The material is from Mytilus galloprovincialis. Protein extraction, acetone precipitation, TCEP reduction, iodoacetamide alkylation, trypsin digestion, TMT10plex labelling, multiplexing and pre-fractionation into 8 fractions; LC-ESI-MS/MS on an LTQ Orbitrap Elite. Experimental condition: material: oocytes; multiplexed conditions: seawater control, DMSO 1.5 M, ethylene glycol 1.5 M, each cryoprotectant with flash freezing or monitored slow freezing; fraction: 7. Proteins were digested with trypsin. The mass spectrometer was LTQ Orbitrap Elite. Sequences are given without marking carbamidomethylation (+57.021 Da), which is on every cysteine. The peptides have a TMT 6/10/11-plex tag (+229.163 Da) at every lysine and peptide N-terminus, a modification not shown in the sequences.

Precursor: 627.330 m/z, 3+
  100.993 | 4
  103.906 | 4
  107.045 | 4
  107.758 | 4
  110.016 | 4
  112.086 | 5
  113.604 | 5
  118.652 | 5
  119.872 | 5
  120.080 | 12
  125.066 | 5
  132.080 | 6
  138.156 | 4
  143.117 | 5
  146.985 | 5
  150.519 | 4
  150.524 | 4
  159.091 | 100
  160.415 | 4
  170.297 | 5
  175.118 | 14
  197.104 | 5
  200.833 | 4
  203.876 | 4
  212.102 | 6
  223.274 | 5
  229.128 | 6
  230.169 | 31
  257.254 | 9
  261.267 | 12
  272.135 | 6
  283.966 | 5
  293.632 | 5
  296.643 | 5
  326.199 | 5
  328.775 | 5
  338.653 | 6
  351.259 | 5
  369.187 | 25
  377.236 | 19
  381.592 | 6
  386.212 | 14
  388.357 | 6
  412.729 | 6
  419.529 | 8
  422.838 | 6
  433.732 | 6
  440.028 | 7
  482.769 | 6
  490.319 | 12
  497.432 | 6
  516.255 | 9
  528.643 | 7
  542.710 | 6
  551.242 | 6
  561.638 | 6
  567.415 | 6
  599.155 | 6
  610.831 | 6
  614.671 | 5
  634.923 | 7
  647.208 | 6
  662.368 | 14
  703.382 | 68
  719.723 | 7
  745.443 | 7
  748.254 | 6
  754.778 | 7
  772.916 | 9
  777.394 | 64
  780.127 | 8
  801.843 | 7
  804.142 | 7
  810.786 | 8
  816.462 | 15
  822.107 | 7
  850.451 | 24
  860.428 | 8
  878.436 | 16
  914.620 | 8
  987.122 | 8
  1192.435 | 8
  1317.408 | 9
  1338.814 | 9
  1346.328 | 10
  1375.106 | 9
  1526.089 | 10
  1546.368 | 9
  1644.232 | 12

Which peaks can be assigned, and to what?
- 175.118: y1 +R
- 386.212: y3 +PN
- 703.382: y6 +GLF
- 816.462: y7 +I
- 377.236: b1 +F
- 490.319: b2 +L
- 662.368: b4 +GD
- 777.394: b5 +D
- 878.436: b6 +T
- 272.135: y2-NH3
- 369.187: y3-NH3
- 516.255: y4-NH3
- 860.428: b6-H2O
- 850.451: a6
- 212.102: PN internal
- 112.086: imm R-NH3
- 120.080: imm F
- 159.091: imm W
- 230.169: whole tag

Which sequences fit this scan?
FLGDDTWIGLFPNR
Confidence in the match: 0.99